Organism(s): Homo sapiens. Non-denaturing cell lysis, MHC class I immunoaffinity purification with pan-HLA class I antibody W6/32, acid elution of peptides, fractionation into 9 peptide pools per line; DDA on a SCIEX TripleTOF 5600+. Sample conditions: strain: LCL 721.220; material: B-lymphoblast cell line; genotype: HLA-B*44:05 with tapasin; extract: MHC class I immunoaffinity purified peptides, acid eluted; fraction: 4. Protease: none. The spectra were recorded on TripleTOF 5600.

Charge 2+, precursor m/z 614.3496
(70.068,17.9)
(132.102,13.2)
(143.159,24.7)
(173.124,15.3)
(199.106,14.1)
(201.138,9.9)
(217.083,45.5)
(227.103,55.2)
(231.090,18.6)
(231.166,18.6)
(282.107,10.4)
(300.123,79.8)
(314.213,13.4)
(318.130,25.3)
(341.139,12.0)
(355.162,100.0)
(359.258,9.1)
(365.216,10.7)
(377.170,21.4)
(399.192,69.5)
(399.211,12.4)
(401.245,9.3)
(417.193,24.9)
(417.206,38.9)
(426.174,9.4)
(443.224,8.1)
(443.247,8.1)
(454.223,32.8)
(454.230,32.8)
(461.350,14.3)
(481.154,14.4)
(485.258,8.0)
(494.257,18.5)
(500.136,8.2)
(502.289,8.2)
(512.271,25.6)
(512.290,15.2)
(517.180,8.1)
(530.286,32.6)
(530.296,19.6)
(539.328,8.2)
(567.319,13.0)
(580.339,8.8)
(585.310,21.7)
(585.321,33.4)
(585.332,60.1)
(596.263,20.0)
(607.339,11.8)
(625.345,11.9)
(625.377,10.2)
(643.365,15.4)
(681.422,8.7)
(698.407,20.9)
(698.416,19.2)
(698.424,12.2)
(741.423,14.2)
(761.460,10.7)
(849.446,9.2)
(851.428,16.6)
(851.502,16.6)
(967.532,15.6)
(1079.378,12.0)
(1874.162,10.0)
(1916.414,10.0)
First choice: SETVIIPEQVL
Match confidence: 99%
Modified residues: none | Monoisotopic mass: 1226.6758 Da | Precursor mass error: +7.2 ppm | Share of listed intensity explained: 45% | Cleavages seen: 7 of 10 | Protein: Zinc finger X-chromosomal protein (ZFX, P17010) | Residues: 88-98 | Species: Homo sapiens | Stretches of unproven order: S1-E2, P7-Q9
Fragment matches: immonium P = 70.068 | y1 = 132.102 | b2 = 217.083 | y2 = 231.166 | b3-H2O = 300.123 | b3 = 318.130 | int(PEQ) = 355.162 | b4-H2O = 399.192 | b4 = 417.193 | int(ETVI) = 443.247 | int(PEQV) = 454.230 | a5 = 502.289 | b5-H2O = 512.271 | b5 = 530.286 | y5-H2O = 567.319 | y5 = 585.321 | b6-H2O = 625.345 | b6 = 643.365 | y6 = 698.407